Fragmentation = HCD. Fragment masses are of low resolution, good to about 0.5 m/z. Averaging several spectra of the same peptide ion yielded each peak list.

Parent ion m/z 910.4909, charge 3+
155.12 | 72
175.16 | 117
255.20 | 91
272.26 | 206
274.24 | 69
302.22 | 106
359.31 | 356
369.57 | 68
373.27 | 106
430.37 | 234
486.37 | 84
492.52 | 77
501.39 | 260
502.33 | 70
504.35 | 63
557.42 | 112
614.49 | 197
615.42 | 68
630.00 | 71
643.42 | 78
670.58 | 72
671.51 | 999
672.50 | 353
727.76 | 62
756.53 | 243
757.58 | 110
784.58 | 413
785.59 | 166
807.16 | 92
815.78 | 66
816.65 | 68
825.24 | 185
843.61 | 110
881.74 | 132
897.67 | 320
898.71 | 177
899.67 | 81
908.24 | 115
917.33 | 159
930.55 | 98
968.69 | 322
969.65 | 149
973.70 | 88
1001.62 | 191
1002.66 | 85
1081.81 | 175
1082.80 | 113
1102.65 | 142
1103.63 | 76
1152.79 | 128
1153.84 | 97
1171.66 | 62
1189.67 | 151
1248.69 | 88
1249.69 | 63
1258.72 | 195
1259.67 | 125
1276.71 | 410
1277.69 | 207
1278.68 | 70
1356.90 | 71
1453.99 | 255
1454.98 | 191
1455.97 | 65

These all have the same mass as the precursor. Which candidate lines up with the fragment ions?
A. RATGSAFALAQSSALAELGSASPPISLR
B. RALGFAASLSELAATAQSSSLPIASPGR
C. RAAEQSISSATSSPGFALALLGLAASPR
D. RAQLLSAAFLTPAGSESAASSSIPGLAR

C fits best.

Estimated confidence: 0.99
Identified fragments:
175.16	y1
272.26	y2
359.31	y3
430.37	y4
501.39	y5
614.49	y6
671.51	y7
784.58	y8
897.67	y9
968.69	y10
1081.81	y11
1152.79	y12
1356.90	y14
1453.99	y15
727.76	y15++
643.42	b6
756.53	b7
843.61	b8
930.55	b9
1001.62	b10
1102.65	b11
1189.67	b12
1276.71	b13
825.24	b17++
881.74	b18++
917.33	b19++
973.70	b20++
255.20	y2-NH3
1171.66	b12-H2O
1258.72	b13-H2O
908.24	b19-H2O++
1248.69	a13
502.33	y5 isotope
672.50	y7 isotope
757.58	b7 isotope
785.59	y8 isotope
898.71	y9 isotope
969.65	y10 isotope
1002.66	b10 isotope
1082.80	y11 isotope
1103.63	b11 isotope
1153.84	y12 isotope
1277.69	b13 isotope
1454.98	y15 isotope